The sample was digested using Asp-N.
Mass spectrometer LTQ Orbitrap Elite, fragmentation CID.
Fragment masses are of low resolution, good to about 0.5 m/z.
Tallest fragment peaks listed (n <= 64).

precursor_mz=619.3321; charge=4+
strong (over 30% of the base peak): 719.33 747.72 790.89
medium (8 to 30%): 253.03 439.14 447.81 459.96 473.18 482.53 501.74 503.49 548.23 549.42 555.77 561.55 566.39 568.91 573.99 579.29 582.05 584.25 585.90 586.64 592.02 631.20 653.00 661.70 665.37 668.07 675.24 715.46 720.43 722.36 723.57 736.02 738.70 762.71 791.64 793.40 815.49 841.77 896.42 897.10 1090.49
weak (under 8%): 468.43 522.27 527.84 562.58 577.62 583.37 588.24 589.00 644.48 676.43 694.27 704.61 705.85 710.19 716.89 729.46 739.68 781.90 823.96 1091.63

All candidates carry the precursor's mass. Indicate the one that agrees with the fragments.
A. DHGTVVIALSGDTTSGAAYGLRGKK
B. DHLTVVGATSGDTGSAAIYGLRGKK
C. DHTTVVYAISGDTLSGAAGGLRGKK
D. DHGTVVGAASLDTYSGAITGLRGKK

B. Match counts for b and y ions: 9 for A, 17 for B, 5 for C and 8 for D.

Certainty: secure, 99%
Matched peaks: 253.03 b2; 447.81 b9^2; 503.49 y9^2; 527.84 y16^3; 548.23 b5-18; 561.55 y17^3; 566.39 b5; 577.62 b12^2; 583.37 y5-18; 661.70 y13^2; 665.37 b6; 719.33 y14^2; 722.36 b7; 747.72 y15^2; 790.89 y16^2; 793.40 b8; 841.77 y17^2